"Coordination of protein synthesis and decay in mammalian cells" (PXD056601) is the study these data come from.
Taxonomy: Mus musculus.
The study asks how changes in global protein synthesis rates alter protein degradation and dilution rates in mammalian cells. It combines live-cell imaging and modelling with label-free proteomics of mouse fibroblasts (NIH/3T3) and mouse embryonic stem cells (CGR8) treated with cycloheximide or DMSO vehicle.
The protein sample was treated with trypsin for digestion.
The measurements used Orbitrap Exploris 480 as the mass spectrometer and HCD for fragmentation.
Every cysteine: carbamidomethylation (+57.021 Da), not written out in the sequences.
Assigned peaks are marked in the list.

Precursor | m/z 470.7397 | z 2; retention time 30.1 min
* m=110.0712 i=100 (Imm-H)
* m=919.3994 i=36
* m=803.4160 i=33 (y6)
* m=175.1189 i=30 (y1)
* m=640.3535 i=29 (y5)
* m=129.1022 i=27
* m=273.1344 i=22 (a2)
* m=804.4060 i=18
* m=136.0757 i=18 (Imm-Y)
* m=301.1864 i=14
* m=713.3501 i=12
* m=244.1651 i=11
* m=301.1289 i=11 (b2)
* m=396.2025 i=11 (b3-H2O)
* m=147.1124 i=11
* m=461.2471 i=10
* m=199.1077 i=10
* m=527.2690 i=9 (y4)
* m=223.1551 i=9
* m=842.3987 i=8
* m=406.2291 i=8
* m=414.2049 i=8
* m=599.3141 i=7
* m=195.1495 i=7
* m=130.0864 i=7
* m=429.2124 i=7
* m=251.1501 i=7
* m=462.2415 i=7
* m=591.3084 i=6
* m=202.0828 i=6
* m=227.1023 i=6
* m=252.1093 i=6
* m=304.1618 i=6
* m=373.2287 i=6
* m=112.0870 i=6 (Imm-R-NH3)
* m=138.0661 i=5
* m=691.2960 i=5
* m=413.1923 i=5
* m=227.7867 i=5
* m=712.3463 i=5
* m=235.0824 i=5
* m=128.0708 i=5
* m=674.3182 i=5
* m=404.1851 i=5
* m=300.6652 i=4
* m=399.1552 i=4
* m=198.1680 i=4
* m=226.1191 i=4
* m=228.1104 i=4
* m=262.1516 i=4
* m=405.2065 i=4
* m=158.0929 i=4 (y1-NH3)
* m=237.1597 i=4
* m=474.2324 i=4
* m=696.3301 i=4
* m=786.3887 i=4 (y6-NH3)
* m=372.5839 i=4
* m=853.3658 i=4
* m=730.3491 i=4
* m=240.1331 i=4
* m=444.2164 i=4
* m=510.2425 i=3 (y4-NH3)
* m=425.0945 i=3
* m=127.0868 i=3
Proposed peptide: HYLSQHR (95%)
Calculated mass: 939.4675 Da | Error: -2.8 ppm | Matched intensity: 43% | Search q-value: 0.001 | From protein: Receptor-interacting serine/threonine-protein kinase 3 (Ripk3, Q9QZL0) | Observed mass: 939.465 Da | Residues whose order the peaks leave open: S4-H6